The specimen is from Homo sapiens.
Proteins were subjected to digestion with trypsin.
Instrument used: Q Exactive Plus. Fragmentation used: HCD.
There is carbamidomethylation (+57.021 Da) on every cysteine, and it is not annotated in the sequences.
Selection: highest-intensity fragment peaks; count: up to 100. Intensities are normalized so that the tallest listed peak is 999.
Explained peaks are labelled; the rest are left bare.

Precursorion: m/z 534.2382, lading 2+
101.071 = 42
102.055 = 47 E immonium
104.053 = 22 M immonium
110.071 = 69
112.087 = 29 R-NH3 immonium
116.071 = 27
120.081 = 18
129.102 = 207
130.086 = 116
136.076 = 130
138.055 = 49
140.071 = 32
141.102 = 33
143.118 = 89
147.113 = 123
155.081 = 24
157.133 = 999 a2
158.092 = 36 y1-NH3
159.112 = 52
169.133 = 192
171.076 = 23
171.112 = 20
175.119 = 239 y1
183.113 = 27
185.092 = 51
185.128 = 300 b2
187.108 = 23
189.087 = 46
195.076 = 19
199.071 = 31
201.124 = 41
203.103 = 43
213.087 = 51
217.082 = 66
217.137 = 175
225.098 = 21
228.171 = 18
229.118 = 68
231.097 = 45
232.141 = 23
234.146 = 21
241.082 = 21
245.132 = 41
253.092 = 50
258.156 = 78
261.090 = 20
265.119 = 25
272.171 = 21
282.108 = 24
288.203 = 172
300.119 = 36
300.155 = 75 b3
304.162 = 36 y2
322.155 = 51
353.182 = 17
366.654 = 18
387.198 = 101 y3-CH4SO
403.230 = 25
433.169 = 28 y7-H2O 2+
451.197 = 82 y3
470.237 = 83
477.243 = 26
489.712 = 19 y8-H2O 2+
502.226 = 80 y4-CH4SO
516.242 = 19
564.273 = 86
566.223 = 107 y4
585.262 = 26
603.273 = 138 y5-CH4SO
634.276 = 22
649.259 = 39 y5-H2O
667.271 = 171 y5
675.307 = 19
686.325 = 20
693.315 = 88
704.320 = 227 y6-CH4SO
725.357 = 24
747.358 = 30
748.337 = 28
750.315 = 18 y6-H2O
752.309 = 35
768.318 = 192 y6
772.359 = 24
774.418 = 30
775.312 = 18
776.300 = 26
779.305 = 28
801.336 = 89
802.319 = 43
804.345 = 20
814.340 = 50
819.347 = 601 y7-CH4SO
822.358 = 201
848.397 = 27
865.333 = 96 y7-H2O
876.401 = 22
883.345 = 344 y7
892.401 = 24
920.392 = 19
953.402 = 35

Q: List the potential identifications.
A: ALDTTDM(+15.99)ER
Estimated confidence: 0.99

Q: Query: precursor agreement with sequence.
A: Against the calculated m/z of 534.2373, the error is +1.6 ppm.

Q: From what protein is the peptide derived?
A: Transcription elongation factor SPT6 (SUPT6H, Q7KZ85), residues 442 to 450.